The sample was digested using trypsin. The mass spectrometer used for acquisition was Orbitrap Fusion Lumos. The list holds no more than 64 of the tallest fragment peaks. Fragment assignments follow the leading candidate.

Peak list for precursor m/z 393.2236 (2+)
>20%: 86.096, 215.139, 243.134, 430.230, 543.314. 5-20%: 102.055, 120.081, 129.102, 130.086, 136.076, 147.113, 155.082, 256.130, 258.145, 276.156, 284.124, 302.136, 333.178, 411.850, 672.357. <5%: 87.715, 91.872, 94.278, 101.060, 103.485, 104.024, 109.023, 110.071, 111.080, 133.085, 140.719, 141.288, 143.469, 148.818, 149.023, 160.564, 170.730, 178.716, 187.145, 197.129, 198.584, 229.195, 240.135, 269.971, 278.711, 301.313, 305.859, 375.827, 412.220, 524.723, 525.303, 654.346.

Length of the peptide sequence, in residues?
7 residues in total.

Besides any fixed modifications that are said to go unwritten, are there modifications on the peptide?
No.

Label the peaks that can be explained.
m/z 147.11: y1
m/z 276.16: y2
m/z 333.18: y3
m/z 430.23: y4
m/z 543.31: y5
m/z 672.36: y6
m/z 243.13: b2
m/z 129.10: y1-H2O
m/z 130.09: y1-NH3
m/z 258.15: y2-H2O
m/z 412.22: y4-H2O
m/z 525.30: y5-H2O
m/z 654.35: y6-H2O
m/z 215.14: a2
m/z 155.08: PG internal
m/z 284.12: PGE internal
m/z 86.10: imm L/I
m/z 102.06: imm E

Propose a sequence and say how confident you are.
IEIPGEK (0.99)

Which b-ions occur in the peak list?
b2.